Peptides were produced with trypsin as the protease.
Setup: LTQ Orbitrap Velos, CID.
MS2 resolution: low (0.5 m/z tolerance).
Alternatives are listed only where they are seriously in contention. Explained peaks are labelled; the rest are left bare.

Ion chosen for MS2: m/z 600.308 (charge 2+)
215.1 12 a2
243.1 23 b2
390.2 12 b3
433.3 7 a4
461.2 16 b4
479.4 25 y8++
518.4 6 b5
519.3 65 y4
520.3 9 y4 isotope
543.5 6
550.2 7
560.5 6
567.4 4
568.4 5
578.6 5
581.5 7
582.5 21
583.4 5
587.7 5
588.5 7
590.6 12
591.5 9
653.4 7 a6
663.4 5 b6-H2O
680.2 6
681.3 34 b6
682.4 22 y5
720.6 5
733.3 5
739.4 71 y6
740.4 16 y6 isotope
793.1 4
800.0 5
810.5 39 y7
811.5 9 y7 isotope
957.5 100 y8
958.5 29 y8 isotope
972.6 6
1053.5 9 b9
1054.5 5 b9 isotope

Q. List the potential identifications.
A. IEFAGYPFQK [firm]

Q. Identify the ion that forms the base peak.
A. For m/z 957.5, the assignment is y8: the last 8 residues (FAGYPFQK), charge 1+.

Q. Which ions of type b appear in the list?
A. b2, b3, b4, b5, b6 and b9.

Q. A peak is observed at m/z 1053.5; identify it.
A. mz=1053.5; ion=b9; description=the first 9 residues (IEFAGYPFQ), charge 1+